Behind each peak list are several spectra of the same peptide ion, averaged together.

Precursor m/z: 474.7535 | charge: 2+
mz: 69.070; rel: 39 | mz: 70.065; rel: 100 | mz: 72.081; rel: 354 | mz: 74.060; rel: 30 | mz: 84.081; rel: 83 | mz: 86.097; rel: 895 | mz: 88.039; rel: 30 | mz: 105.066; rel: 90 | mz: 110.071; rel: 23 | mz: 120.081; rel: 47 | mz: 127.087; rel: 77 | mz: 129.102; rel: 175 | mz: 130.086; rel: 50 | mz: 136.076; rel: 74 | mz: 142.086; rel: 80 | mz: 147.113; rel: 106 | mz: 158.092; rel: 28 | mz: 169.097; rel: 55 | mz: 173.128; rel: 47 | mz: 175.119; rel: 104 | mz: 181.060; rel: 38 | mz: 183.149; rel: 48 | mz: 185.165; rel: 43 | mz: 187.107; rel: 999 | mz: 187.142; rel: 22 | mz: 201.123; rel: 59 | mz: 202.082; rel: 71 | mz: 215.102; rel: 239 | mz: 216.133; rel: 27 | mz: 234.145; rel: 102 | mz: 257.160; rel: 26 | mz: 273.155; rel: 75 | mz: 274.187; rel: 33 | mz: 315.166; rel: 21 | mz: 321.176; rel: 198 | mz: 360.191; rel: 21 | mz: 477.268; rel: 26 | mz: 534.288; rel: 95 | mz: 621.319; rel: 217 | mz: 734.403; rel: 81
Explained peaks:
y1+ +K	147.113
y2+ +S	234.145
y3+ +S	321.176
y5+ +GV	477.268
y6+ +G	534.288
y7+ +S	621.319
y8+ +I	734.403
b2+ +DV	215.102
y1-H2O+	129.102
y1-NH3+	130.086
y2-H2O+	216.133
a1+	88.039
a2+	187.107
internal-IS-CO	173.128
internal-IS	201.123
internal-SGG	202.082
internal-ISGG	315.166
immonium V	72.081
immonium K-NH3	84.081
immonium L/I	86.097
Proposed sequence: DVISGGVSSK
Probability correct: 99%
Elemental formula: C39H69N11O16
Theoretical neutral mass: 947.4924 Da
Backbone bonds with an ion: 7 of 9
Residues the ladder does not order: D1-V2, G6-V7

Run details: This one is from Escherichia coli. Frag. method: HCD.